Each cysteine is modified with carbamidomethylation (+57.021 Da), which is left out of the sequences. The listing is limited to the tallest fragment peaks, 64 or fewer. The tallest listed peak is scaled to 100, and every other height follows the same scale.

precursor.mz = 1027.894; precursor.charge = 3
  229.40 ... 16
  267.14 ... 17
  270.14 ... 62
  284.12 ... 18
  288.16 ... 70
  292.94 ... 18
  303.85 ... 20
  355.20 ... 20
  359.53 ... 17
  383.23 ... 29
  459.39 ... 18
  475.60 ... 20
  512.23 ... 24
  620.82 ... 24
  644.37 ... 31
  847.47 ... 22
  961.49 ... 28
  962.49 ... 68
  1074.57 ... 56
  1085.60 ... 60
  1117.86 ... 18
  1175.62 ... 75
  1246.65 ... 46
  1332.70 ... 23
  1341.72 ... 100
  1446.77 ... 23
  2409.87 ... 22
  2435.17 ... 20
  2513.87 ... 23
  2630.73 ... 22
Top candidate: SVTLPDAVEPGKGTLGITVATIDTTGAVLER
Conf.: 90%
PTMs: none | Explained intensity: 54% | Bond coverage: 8 of 30 | Source protein: Putative peptidase M50 (NVIE_006490, A0A060HH13) | Residues: 270-300 | Protein's organism: Nitrososphaera viennensis | Residues whose order the peaks leave open: S1-T3, L4-E9, P10-I17, T18-V19, D23-T25, G26-R31
Peaks accounted for: b3-18 at 270.14, internal PDA at 284.12, b3 at 288.16, b4-18 at 383.23, internal PDAVE at 512.23, y6 at 644.37, y9 at 961.49, y10 at 1074.57, y22^2 at 1085.60, y11 at 1175.62, y12 at 1246.65, y27-17^2 at 1332.70, y14 at 1446.77

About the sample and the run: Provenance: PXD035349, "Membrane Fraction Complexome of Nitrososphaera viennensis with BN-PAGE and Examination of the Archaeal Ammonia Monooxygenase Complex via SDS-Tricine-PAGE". The sample comes from Nitrososphaera viennensis EN76. Sample conditions: strain: EN76; material: membrane fraction; medium: freshwater medium with ammonium chloride and pyruvate; setting: continuous bioreactor culture; extract: n-dodecyl-beta-D-maltoside solubilised membrane proteins, gel bands. Proteins were cut into peptides with trypsin. For these measurements the instrument was Q Exactive HF. Note that fragments of known charge are reported as if singly charged.